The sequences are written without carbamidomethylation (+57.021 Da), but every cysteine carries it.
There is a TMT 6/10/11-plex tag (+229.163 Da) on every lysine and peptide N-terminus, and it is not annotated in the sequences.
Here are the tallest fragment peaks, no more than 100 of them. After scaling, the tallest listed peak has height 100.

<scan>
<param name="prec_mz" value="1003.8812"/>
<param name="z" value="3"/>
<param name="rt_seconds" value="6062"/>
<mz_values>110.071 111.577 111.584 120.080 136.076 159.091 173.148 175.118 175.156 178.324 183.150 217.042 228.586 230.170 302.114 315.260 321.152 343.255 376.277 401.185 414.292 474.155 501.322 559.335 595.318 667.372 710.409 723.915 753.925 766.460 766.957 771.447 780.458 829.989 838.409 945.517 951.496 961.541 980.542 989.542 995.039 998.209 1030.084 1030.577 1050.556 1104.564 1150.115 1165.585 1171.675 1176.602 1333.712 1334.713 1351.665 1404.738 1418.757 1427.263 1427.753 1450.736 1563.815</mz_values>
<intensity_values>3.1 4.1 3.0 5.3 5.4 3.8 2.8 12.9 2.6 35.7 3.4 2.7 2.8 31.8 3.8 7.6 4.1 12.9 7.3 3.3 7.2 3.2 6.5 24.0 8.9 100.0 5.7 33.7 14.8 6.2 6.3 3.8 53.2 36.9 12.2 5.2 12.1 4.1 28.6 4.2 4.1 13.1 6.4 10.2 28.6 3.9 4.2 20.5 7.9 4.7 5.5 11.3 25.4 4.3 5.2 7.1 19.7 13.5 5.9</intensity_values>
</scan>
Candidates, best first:
1. LASGSKDTDIIVWDVINESGLYR | 99%
Modified residues: only the fixed ones
Molecular formula: C129[13C]8H219N31[15N]2O42
Monoisotopic mass: 3008.6224 Da
Precursor mass error: -0.2 ppm
Bonds covered: 14 of 22
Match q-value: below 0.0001
Source protein: WD repeat-containing protein 3 (WDR3, Q9UNX4)
Location: 122-144
Protein's organism: Homo sapiens
Explained peaks: imm(Y) 136.076, imm(W) 159.091, y1 175.118, cleaved tag 230.170, internal WD 302.114, a1 315.260, y2-NH3 321.152, b1 343.255, internal VWD 401.185, b2 414.292, b3 501.322, b7(2+) 559.335, y5 595.318, b9(2+) 667.372, b10(2+) 723.915, b11-H2O(2+) 771.447, b11(2+) 780.458, b12(2+) 829.989, y7 838.409, y8 951.496, b14(2+) 980.542, precursor-NH3(3+) 998.209, b15(2+) 1030.084, b15(2+) isotope 1030.577, y9 1050.556, y10 1165.585, y11 1351.665, y12 1450.736, y13 1563.815

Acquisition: Sample from Homo sapiens. Sample details: material: cultured cells. Proteolytic enzyme: trypsin. Instrument: Orbitrap Fusion Lumos, HCD.